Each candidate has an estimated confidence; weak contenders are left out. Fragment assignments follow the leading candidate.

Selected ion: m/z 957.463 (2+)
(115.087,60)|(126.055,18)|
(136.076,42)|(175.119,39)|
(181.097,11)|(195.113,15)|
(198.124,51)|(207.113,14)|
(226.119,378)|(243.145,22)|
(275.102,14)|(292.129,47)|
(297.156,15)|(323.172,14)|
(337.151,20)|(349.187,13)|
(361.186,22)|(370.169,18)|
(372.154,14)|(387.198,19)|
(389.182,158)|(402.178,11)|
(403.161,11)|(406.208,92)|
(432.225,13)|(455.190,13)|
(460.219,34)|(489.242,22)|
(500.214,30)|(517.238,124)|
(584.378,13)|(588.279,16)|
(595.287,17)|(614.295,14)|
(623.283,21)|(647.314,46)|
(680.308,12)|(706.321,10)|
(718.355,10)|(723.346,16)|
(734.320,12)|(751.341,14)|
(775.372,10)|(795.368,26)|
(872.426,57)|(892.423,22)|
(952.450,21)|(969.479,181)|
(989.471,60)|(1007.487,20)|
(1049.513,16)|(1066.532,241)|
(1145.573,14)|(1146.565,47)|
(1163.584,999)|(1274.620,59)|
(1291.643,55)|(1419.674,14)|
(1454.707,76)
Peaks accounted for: y1 175.119 | y3 387.198 | y5 647.314 | y6 718.355 | y7 775.372 | y8 872.426 | y9 969.479 | y10 1066.532 | y11 1163.584 | y12 1291.643 | y13 1454.707 | b4 460.219 | b5 623.283 | b6 751.341 | y3-NH3 370.169 | y9-NH3 952.450 | y10-NH3 1049.513 | y11-H2O 1145.573 | y11-NH3 1146.565 | y12-NH3 1274.620 | b6-NH3 734.320 | a2 207.113 | a4 432.225 | a5 595.287 | a6 723.346 | internal PP 195.113 | internal PQ-CO 198.124 | internal PQ 226.119 | internal QY 292.129 | internal APQ 297.156 | internal QPP 323.172 | internal PPPG 349.187 | internal PQY 389.182 | internal PQYQ 517.238 | internal PQYQP 614.295 | Y immonium 136.076
Proposed peptides:
  YAPQYQPPPPGAPYPDR	firm, 99%
Mods: none; Calculated mass: 1912.9108 Da

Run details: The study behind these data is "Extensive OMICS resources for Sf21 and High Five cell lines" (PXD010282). Organisms in this study: Spodoptera frugiperda and Trichoplusia ni. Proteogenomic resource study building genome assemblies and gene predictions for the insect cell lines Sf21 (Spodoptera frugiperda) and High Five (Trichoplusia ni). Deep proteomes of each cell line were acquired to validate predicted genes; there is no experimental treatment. Sample details: strain: Sf21; material: cells; extract: tryptic peptides, high pH reversed-phase prefractionated; method: MaxQuant Andromeda peak list, HCD FTMS. Proteins were cut into peptides with trypsin. Where isotope peaks gave a fragment's charge, it was converted to its singly charged m/z.